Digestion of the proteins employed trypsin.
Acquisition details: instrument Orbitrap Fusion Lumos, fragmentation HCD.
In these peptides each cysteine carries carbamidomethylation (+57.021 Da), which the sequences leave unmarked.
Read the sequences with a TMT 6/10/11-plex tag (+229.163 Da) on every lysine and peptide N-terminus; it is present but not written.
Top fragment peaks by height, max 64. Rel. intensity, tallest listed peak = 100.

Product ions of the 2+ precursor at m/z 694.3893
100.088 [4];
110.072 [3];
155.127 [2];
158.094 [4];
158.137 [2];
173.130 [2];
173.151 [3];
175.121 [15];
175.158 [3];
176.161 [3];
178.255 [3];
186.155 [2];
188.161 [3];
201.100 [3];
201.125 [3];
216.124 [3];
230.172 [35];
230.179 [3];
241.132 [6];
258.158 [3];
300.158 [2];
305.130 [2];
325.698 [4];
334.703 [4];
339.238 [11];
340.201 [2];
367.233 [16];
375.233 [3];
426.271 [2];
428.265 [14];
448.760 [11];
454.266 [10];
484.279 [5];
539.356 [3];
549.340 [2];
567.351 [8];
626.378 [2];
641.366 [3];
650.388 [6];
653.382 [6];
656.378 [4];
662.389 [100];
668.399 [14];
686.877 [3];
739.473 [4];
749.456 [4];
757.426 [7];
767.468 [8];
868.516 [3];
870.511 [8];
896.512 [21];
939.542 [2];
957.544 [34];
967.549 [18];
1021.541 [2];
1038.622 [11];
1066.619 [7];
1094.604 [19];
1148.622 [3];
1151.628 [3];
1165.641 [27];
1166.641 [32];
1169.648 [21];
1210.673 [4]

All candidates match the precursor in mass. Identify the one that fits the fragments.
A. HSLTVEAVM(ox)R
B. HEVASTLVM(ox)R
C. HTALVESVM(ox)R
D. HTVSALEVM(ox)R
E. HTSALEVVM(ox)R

Candidate A. Counting the matched b and y ions gives 12 for A, 6 for B, 6 for C, 7 for D and 6 for E.

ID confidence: very strong
Peak annotations: 175.121: y1 +R, 1021.541: y9, 367.233: b1 +H, 454.266: b2 +S, 567.351: b3 +L, 668.399: b4 +T, 767.468: b5 +V, 896.512: b6 +E, 448.760: b6 2+, 967.549: b7 +A, 484.279: b7 2+, 1066.619: b8 +V, 158.094: y1-NH3, 258.158: y2-CH4SO, 305.130: y2-NH3, 428.265: y4-CH4SO, 656.378: y6-CH4SO, 757.426: y7-CH4SO, 870.511: y8-CH4SO, 957.544: y9-CH4SO, 549.340: b3-H2O, 650.388: b4-H2O, 749.456: b5-H2O, 375.233: b5-H2O 2+, 339.238: a1, 426.271: a2, 539.356: a3, 739.473: a5, 868.516: a6, 1038.622: a8, 662.389: precursor-CH4SO 2+, 300.158: int(VEA), 110.072: imm H, 230.172: intact tag